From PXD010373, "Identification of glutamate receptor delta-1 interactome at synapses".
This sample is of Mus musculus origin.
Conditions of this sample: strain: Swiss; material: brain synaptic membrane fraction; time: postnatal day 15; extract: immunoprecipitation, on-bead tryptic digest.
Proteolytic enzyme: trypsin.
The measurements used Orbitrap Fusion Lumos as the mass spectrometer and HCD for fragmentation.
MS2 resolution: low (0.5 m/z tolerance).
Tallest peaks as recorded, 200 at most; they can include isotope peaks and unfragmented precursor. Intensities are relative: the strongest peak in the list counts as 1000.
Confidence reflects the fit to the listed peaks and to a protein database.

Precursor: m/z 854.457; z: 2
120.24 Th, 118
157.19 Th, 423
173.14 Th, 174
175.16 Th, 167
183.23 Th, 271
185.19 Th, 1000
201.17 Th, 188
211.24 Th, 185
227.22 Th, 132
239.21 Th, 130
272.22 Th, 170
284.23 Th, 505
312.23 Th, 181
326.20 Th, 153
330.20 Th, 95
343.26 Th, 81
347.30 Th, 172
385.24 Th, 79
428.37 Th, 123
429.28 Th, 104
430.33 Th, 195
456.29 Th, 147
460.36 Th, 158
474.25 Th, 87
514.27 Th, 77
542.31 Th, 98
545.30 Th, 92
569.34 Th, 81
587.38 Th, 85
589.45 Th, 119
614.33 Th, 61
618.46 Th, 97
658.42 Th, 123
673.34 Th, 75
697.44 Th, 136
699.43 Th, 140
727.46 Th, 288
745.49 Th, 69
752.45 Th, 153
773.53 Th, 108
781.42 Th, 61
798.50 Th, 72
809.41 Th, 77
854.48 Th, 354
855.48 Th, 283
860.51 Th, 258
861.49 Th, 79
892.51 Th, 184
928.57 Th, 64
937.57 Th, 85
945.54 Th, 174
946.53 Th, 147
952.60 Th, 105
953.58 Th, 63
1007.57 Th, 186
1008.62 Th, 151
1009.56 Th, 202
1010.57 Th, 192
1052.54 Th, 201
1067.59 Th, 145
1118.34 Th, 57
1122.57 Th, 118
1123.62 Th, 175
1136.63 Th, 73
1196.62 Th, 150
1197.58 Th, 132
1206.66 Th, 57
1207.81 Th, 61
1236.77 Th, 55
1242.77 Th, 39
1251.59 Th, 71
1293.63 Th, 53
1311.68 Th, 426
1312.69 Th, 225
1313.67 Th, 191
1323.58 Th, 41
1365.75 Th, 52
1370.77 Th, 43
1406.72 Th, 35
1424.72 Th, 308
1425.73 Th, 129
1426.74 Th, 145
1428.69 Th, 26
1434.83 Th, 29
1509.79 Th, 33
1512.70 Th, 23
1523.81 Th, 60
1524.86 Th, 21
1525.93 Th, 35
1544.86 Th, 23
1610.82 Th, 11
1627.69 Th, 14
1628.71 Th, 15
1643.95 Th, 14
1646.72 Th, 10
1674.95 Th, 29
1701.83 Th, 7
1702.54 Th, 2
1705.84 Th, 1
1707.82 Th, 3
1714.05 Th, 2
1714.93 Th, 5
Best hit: ALVIDEDSLYELSLK
Reliability: very strong
Modified residues: none; Elemental formula: C77H126N16O27; Theoretical neutral mass: 1706.8978 Da; Explained intensity: 35%; Bonds covered: 10 of 14; Order taken from the database: A1-L2, S8-L9, S13-K15
Peak identities: 185.19 b2, 284.23 b3, 1311.68 y11, 157.19 a2, 1424.72 y12, 1312.69 y11 iso1, 347.30 y3, 460.36 y4, 752.45 y6, 1196.62 y10, 1067.59 y9, 1197.58 y10 iso1, 1425.73 y12 iso1, 589.45 y5, 952.60 y8, 330.20 y3-NH3, 928.57 a9, 953.58 y8 iso1, 1523.81 y13, 1293.63 y11-H2O, 1406.72 y12-H2O, 1544.86 b14-NH3, 1524.86 y13 iso1